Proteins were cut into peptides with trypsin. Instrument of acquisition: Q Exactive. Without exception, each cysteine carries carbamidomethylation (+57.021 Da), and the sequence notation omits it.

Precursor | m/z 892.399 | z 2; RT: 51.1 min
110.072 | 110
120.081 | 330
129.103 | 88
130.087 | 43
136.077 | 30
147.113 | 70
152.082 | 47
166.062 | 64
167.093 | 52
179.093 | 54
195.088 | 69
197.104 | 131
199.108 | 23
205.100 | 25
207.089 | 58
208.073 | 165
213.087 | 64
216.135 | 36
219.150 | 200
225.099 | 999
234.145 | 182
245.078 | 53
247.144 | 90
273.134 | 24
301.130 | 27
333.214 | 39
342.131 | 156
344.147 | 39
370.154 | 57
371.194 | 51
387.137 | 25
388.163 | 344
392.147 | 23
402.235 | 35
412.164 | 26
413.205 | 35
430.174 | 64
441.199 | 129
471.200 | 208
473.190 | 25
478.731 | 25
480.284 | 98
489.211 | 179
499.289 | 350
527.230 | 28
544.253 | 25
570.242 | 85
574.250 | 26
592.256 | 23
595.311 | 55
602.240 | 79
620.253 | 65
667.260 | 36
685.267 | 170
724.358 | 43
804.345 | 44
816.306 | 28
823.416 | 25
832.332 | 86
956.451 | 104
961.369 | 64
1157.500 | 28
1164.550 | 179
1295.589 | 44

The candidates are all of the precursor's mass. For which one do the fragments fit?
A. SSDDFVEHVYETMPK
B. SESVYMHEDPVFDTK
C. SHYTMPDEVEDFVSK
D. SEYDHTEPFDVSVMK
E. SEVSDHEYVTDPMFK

The answer is SHYTMPDEVEDFVSK, option C. b and y ions that find a matching peak: 1 for A, 2 for B, 15 for C, 2 for D and 2 for E.

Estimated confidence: 99%
Peak annotations: b2 (225.099), b3 (388.163), imm(F) (120.081), b4-H2O (471.200), int(FV-CO) (219.150), y2 (234.145), b4 (489.211), y10 (1164.550), int(PDEVED) (685.267), int(PDE) (342.131), a2 (197.104), int(PDEV) (441.199), imm(H) (110.072), y4 (480.284), int(FV) (247.144), y1-H2O (129.103), b7 (832.332), int(PDEVE) (570.242), b5-H2O (602.240), y1 (147.113), b5 (620.253), int(PD) (213.087), b8 (961.369), b2-H2O (207.089), b3-H2O (370.154), y5 (595.311), int(DE) (245.078), y11 (1295.589), y6 (724.358), y1-NH3 (130.087), y3 (333.214), int(DEV) (344.147), y2-H2O (216.135), imm(Y) (136.077), int(HY) (301.130), int(DEVE) (473.190), y7 (823.416), int(HY-CO) (273.134), int(EDF) (392.147), a5 (592.256)